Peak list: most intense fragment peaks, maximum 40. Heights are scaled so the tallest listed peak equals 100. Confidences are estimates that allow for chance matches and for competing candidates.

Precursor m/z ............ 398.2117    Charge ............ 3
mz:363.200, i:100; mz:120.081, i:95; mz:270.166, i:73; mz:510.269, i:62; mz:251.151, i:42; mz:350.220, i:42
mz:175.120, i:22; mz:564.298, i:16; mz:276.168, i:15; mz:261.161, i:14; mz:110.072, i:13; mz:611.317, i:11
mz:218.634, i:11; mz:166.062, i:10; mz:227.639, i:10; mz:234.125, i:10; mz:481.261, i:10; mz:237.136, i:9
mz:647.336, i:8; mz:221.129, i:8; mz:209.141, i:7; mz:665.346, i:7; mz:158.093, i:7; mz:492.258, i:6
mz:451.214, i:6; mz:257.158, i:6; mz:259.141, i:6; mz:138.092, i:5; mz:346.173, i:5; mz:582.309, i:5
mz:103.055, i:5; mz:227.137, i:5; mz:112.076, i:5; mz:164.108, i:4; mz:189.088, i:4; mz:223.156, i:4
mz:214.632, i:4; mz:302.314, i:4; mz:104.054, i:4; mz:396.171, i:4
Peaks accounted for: y1 = 175.120; y2 = 276.168; y3 = 363.200; y4 = 510.269; y5 = 611.317; b2 = 251.151; b3 = 350.220; b4 = 481.261; b5 = 582.309; y1-NH3 = 158.093; y2-NH3 = 259.141; y3-NH3 = 346.173; y4-H2O = 492.258; b5-H2O = 564.298; b6-H2O = 665.346; a2 = 223.156; ST internal = 189.088; HV-CO internal = 209.141; HV internal = 237.136; Imm-M = 104.054; Imm-H = 110.072; Imm-F = 120.081
Match: IHVMTTFSTR
Match confidence: 0.99
Modified residues: none
Chemical formula: C52H85N15O15S
Theoretical neutral mass: 1191.6070 Da
Share of listed intensity explained: 72%
Backbone bonds with an ion: 8 of 9
Organism: Bos taurus
Neutral mass: 1191.613 Da
Order taken from the database: I1-H2

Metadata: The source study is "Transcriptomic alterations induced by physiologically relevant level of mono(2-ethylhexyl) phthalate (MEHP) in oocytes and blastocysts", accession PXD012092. The sample under study is from Bos taurus. Proteolysis: trypsin. MS instrument: Q Exactive.